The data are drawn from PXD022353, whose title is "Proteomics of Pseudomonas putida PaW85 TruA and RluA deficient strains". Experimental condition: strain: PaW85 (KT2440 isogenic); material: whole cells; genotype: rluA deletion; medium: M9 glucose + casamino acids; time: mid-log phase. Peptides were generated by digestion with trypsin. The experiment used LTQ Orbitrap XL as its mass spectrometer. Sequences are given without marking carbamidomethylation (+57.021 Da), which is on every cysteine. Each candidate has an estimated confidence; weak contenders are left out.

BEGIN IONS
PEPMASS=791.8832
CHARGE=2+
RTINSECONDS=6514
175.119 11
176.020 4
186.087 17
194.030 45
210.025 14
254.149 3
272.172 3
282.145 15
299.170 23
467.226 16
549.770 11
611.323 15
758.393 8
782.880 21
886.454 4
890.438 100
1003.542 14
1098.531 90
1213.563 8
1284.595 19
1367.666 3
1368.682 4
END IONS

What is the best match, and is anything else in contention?
QGIADPDQFGPNAPR
Estimated confidence: 0.99

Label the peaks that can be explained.
y(1) = 175.119, y(2) = 272.172, y(6) = 611.323, y(7) = 758.393, y(8) = 886.454, y(10) = 1098.531, y(10)²⁺ = 549.770, y(11) = 1213.563, y(12) = 1284.595, b(2) = 186.087, b(3) = 299.170, b(3)-NH3 = 282.145, b(5)-H2O = 467.226, parent-H2O²⁺ = 782.880

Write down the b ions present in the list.
b2 and b3.

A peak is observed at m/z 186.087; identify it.
m/z 186.087 is identified as b(2), representing the first 2 residues (QG), charge 1+.